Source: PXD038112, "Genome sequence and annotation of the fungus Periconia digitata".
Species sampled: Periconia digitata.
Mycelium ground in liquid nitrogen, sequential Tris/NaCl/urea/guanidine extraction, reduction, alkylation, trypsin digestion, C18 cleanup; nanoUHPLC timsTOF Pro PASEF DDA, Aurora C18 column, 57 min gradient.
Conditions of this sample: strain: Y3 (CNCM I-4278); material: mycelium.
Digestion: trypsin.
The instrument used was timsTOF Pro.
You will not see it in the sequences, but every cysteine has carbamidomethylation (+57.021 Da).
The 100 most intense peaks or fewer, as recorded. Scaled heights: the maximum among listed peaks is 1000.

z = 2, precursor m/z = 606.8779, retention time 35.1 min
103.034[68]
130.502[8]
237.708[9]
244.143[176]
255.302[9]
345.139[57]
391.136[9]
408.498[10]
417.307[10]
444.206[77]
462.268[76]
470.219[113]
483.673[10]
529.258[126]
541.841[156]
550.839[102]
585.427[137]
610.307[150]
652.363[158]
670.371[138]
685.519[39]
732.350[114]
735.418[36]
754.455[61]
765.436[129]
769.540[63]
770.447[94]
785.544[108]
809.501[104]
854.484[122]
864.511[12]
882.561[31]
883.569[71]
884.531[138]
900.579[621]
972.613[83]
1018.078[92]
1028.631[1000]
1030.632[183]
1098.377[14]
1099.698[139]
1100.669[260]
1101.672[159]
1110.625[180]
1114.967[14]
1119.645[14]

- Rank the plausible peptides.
  LAGADTVLLIVK [very high]

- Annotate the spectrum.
  345.139: GADT internal, 529.258: b6, 585.427: y5, 610.307: b7-18, 785.544: y7, 854.484: b9, 882.561: y8-18, 900.579: y8, 1028.631: y10

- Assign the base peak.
  m/z 1028.631 is y10: the last 10 residues (GADTVLLIVK), charge 1+.

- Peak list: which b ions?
  b6 and b9.